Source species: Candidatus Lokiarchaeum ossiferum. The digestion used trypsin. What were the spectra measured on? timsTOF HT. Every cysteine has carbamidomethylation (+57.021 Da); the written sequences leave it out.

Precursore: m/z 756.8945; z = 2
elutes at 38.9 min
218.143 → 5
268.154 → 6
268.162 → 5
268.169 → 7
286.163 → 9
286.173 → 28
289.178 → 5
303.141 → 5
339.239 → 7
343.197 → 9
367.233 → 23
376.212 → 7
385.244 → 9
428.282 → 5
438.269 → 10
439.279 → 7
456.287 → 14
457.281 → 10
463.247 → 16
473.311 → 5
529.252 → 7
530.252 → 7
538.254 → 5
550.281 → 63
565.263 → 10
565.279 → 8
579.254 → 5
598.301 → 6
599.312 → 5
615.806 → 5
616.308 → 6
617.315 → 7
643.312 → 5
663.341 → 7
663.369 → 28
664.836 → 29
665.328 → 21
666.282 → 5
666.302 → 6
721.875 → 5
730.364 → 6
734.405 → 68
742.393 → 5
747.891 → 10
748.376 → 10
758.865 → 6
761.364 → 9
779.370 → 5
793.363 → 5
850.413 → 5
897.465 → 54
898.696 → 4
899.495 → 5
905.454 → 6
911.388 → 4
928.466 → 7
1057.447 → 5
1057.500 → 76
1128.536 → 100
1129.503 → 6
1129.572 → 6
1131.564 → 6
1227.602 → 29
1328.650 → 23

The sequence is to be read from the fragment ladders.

A neutral mass of 1511.774 Da follows from the precursor at m/z 756.8945 with charge 2+.

y ions, from the C-terminus, starting at water plus a proton (19.018):
y? 376.212: +357.194 = a gap, left open
y? 463.247: +87.035 = S
y? 550.281: +87.034 = S
y? 663.369: +113.088 = L/I
y? 734.405: +71.036 = A
y? 897.465: +163.060 = Y
y? 1057.500: +160.035 = C(+57.02)
y? 1128.536: +71.036 = A
y? 1227.602: +99.066 = V
y? 1328.650: +101.048 = T
Last y ion to whole peptide (MH+): 184.13 = perhaps A + L/I (order unknown)

b ions, from the N-terminus, starting at a proton (1.007):
b? 286.173: +285.166 = perhaps V + W (order unknown)
b? 385.244: +99.071 = V
b? 456.287: +71.043 = A
b? 616.308: +160.021 = C(+57.02)
b? 779.370: +163.062 = Y
b? 850.413: +71.043 = A

Together the steps give [gap 184.13]TVACYALSS[gap 357.194], with each open stretch written as its mass. Mass does not tell L from I, so L stands for either.

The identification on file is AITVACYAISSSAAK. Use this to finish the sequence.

184.13 Da is AI, whose residues add up to 184.121.
357.194 Da is SAAK, whose residues add up to 357.201.
Calculated mass 1511.765 Da; observed 1511.774 Da.

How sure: very high, 99%
Fragment annotation: 268.169 b3-H2O; 286.173 b3; 367.233 b4-H2O; 376.212 y4; 385.244 b4; 438.269 b5-H2O; 456.287 b5; 463.247 y5; 529.252 y10^2+; 550.281 y6; 598.301 b6-H2O; 616.308 b6; 663.369 y7; 664.836 y13^2+; 734.405 y8; 747.891 precursor-H2O^2+; 748.376 precursor-NH3^2+; 761.364 b7-H2O; 779.370 b7; 850.413 b8; 897.465 y9; 1057.500 y10; 1128.536 y11; 1227.602 y12; 1328.650 y13